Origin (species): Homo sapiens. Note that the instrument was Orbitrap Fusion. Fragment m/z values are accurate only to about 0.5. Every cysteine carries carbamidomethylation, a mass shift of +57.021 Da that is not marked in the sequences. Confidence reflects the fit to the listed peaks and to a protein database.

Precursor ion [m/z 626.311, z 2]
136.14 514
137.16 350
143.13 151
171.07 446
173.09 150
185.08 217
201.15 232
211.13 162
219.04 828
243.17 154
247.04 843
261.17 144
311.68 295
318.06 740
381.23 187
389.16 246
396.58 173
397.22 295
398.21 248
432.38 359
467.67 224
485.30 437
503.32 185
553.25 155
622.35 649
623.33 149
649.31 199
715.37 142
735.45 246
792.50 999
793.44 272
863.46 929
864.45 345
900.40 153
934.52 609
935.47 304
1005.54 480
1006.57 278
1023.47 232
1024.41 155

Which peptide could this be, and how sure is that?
{"DMAAAGLHSNVR[Label:13C(6)15N(4)]": "very strong"}

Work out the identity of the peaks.
ion	m/z
y1	185.08
a2	219.04
b2	247.04
b3	318.06
y3-NH3	381.23
b4	389.16
y7²⁺	397.22
y3	398.21
y8²⁺	432.38
y9²⁺	467.67
y4	485.30
y10²⁺	503.32
y5	622.35
y5 iso1	623.33
y6	735.45
y7	792.50
y7 iso1	793.44
y8	863.46
y8 iso1	864.45
y9	934.52
y9 iso1	935.47
y10	1005.54
y10 iso1	1006.57

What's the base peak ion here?
The identity of the m/z 792.50 peak is y7: the last 7 residues (GLHSNVR), charge 1+.

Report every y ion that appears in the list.
y1, y3, y4, y5, y6, y7, y8, y9 and y10.

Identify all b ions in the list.
b2, b3 and b4.

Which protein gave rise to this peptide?
Anaphase-promoting complex subunit 7 (ANAPC7, Q9UJX3), residues 9 to 20.